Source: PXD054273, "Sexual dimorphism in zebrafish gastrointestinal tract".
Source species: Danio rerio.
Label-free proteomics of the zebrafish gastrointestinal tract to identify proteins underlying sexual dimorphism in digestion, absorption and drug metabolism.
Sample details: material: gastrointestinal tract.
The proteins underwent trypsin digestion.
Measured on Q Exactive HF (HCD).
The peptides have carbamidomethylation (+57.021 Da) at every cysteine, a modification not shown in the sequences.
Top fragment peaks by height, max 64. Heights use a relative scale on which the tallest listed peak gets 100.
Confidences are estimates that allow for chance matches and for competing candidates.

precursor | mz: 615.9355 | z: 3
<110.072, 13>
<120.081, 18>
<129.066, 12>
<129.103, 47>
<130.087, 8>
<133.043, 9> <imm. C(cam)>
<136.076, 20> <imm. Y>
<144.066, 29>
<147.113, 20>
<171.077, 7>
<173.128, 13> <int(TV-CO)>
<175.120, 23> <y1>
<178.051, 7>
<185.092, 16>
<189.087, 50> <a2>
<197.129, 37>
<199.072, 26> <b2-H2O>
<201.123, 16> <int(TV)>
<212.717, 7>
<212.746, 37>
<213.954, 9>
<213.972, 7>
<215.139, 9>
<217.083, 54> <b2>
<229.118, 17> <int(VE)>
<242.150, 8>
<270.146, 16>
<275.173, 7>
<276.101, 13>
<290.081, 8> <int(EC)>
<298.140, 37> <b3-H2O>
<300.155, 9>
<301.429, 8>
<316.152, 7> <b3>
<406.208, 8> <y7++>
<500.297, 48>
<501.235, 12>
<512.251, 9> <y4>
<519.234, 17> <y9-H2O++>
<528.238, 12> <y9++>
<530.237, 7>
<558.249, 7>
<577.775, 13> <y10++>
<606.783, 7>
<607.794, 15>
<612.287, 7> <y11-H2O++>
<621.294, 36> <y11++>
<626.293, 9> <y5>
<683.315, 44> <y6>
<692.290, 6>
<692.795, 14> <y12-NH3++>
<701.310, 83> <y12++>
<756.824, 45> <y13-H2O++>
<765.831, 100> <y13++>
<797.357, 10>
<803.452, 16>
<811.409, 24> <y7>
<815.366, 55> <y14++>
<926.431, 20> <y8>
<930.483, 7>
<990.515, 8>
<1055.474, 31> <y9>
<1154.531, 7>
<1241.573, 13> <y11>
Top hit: DTVECSVEDKGNSSYR
How sure: very strong, 99%
Modified residues: only the fixed ones
Molecular formula: C73H116N22O32S
Theoretical neutral mass: 1844.7847 Da
Mass error: -0.0 ppm
Bond coverage: 12 of 15
Species: Danio rerio